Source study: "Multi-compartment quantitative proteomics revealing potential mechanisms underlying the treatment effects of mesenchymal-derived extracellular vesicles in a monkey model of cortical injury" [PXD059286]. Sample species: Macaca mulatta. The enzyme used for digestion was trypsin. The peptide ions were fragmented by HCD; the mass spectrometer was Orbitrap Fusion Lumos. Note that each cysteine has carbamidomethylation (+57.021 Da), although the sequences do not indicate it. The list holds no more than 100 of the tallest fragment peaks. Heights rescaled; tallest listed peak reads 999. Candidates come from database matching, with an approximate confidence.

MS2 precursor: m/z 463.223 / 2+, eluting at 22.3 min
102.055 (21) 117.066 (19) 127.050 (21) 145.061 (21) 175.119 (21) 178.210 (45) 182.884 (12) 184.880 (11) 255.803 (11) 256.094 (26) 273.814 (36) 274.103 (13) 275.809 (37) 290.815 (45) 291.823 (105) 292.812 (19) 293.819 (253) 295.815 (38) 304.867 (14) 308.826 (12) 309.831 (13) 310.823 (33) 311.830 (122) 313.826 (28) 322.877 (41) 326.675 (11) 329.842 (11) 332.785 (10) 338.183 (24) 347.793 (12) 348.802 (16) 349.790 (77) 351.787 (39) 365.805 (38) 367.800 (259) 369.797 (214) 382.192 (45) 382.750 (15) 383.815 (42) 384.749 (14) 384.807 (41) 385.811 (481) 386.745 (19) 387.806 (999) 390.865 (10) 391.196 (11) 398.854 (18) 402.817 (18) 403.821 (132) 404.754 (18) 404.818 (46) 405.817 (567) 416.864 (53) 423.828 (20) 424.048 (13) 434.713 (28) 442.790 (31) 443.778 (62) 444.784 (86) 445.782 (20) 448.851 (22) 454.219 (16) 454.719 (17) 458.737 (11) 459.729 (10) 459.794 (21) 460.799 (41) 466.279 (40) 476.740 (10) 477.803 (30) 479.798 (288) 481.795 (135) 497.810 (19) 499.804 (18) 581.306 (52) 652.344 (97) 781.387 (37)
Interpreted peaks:
175.119,y1+
338.183,y2+
466.279,y3+
581.306,y4+
652.344,y5+
326.675,y5++
781.387,y6+
391.196,y6++
434.713,y7++
145.061,b2+
274.103,b3+
382.192,y6-H2O++
127.050,b2-H2O+
256.094,b3-H2O+
117.066,a2+
454.219,precursor-H2O++
102.055,imm E
454.719,precursor-H2O++ 13C
Likeliest peptide: GSEADKYR (90%)
Modified residues: none; Elemental formula: C38H60N12O15; Calculated mass: 924.4301 Da; Explained intensity: 10%; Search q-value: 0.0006; Neutral mass: 924.431 Da